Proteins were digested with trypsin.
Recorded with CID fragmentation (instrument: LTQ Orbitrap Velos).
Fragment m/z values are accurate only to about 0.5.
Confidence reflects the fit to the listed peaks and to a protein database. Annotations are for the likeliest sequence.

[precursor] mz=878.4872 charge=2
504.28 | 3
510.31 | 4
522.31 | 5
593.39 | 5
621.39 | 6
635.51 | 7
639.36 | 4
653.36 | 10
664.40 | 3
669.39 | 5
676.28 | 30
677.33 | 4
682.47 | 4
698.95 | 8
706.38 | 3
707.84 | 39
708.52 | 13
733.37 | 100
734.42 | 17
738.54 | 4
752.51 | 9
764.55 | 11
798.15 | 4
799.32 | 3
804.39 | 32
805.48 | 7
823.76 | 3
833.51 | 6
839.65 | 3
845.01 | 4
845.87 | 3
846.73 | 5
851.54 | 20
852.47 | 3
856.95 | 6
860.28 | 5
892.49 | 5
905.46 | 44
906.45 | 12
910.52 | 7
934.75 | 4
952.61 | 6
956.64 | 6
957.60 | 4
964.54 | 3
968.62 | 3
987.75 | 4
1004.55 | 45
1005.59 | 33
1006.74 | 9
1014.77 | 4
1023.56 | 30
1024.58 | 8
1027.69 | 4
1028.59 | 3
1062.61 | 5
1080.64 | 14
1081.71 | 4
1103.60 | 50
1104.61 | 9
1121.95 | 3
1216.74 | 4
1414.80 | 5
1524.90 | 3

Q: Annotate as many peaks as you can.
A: y7 = 733.37, y11 = 1103.60, y10 = 1004.55, y9 = 905.46, y14^2 = 707.84, y10 iso1 = 1005.59, y8 = 804.39, y6 = 676.28, b10 = 1023.56, b8 = 851.54, b11 = 1080.64, y9 iso1 = 906.45, y15^2 = 764.55, b6 = 653.36, y11 iso1 = 1104.61, b7 = 752.51, y14-H2O^2 = 698.95, b10 iso1 = 1024.58, y8 iso1 = 805.48, b6-H2O = 635.51, b9 = 952.61, b8-H2O = 833.51, y14 = 1414.80, b11-H2O = 1062.61, b5-H2O = 522.31, b11 iso1 = 1081.71, y12 = 1216.74, y6 iso1 = 677.33, b8 iso1 = 852.47, b15 = 1524.90

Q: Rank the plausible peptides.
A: LDIPTIVVTAGPM[Oxidation]LSGR (confidence 0.99)

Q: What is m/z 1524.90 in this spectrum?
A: At m/z 1524.90 the ion is b15, which denotes the first 15 residues (LDIPTIVVTAGPMLS), charge 1+.